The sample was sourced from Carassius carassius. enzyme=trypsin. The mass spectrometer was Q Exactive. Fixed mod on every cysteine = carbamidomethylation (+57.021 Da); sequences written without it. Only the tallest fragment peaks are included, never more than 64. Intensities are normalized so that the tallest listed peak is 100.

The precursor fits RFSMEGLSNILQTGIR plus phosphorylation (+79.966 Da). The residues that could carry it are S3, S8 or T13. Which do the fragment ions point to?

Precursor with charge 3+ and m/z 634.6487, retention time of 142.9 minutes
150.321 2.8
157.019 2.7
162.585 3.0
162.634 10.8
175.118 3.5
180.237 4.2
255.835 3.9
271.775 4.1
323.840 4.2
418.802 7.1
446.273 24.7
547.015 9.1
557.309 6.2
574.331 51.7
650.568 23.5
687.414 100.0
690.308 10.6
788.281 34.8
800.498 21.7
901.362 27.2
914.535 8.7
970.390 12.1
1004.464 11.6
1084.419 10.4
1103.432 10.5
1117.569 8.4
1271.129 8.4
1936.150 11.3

Localized to S3: RFS(ph)MEGLSNILQTGIR. A modification at S3 accounts for b6 at 788.281 and b7 at 901.362, whereas one at S8 does not. y5 at 574.331, y6 at 687.414 and b6 at 788.281: consistent with S3, not with T13.

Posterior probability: 99%
Peak assignments: y1 (175.118); y4 (446.273); y5 (574.331); y6 (687.414); y7 (800.498); y8 (914.535); b6 (788.281); b7 (901.362); y5-NH3 (557.309); b6-H3PO4 (690.308); b8-H2O (970.390); b9-H3PO4 (1004.464); b9-H2O (1084.419)